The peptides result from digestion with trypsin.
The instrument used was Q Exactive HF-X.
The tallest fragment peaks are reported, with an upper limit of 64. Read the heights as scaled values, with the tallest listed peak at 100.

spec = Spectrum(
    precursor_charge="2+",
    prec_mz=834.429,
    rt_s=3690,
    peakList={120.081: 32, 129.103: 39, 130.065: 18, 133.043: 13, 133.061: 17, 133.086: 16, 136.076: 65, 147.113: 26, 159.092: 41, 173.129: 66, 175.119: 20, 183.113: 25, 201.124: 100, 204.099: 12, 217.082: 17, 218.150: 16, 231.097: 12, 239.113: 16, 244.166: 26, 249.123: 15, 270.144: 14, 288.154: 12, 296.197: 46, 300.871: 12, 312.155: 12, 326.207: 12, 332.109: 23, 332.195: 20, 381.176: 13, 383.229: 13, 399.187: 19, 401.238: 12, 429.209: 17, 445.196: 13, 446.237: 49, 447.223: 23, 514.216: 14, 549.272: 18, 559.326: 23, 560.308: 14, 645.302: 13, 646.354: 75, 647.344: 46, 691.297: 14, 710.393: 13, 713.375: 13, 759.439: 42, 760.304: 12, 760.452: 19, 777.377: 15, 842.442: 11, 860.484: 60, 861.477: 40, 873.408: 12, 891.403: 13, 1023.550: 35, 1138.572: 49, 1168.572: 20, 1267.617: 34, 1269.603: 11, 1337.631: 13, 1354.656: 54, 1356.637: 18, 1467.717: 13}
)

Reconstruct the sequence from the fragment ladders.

Since the precursor at m/z 834.429 has charge 2+, its neutral mass is 1666.843 Da.

y series, C-terminal residue first, counted from water plus a proton (19.018):
y1 147.113: +128.095 = K
y2 218.150: +71.037 = A
y3 332.195: +114.045 = N
y4 446.237: +114.042 = N
y5 559.326: +113.089 = L/I
y6 646.354: +87.028 = S
y7 759.439: +113.085 = L/I
y8 860.484: +101.045 = T
y9 1023.550: +163.066 = Y
y10 1138.572: +115.022 = a gap consistent with D
y11 1267.617: +129.045 = E
y12 1354.656: +87.039 = S
Subtracting the last y ion from MH+: 313.19 = a gap that this step does not resolve

b series (read from the N-terminus; start 1.007, a proton):
b2 201.124: +200.117 = perhaps L/I + S, or T + V (order unknown)
b4 401.238: +200.114 = perhaps L/I + S, or T + V (order unknown)
b6 645.302: +244.064 = perhaps D + E (order unknown)

Joining the ladders at b 201.124 and y 1354.656: 113.08 = L/I

Result: (200.117 Da)LSE(115.022 Da)YTLSLNNAK, incomplete where a mass is shown. L is written for L/I.

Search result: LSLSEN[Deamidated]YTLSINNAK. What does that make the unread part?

200.117 Da is LS, whose residues add up to 200.116.
115.022 Da is N[Deamidated], whose residues add up to 115.027.
Peptide mass: 1666.841 Da (calculated).

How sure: almost certain
Interpreted peaks:
* 201.124 = b2
* 646.354 = y6
* 173.129 = a2
* 136.076 = imm(Y)
* 860.484 = y8
* 1354.656 = y12
* 446.237 = y4
* 1138.572 = y10
* 296.197 = b3-H2O
* 759.439 = y7
* 129.103 = y1-H2O
* 1023.550 = y9
* 1267.617 = y11
* 147.113 = y1
* 183.113 = b2-H2O
* 559.326 = y5
* 332.109 = internal SEN[Deamidated]
* 332.195 = y3
* 429.209 = y4-NH3
* 217.082 = internal SE
* 218.150 = y2
* 270.144 = internal SLS-H2O
* 645.302 = b6
* 1467.717 = y13
* 891.403 = b8-H2O
* 1337.631 = y12-NH3
* 383.229 = b4-H2O
* 445.196 = internal LSEN[Deamidated]
* 401.238 = b4
* 288.154 = internal SLS